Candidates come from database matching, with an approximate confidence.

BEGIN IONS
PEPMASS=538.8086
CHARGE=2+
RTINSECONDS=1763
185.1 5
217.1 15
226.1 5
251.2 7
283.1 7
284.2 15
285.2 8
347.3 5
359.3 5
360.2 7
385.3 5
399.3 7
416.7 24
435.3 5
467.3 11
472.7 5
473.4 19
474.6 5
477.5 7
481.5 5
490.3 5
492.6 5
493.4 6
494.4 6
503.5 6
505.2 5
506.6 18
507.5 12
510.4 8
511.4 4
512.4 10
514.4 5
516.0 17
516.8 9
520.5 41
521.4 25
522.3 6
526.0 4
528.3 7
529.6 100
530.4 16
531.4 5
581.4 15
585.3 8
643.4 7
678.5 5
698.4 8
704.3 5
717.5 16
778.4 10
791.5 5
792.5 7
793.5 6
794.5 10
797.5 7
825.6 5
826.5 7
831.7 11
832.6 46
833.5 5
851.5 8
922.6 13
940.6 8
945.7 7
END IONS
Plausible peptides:
1. MLDK[+8.0142]NQLAK[+8.0142], probability 99%
Calculated monoisotopic mass: 1075.6031 Da
Precursor mass error: -0.4 ppm
Share of listed intensity explained: 37%
Bond coverage: 7 of 8
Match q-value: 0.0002
Organism: Staphylococcus aureus
Peak assignments: 217.1 [a_2] | 359.3 [y_6^2] | 360.2 [b_3] | 467.3 [y_4] | 473.4 [y_8^2] | 529.6 [precursor-H2O^2] | 581.4 [y_5] | 717.5 [y_6] | 832.6 [y_7] | 851.5 [b_7] | 922.6 [b_8] | 945.7 [y_8]

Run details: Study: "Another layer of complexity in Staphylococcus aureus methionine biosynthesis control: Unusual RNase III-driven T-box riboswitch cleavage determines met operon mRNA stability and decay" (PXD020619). Sample origin: Staphylococcus aureus subsp. aureus str. Newman. The peptides result from digestion with trypsin. Fragmentation: CID. Fragments were measured at unit resolution, so match them within 0.5 m/z.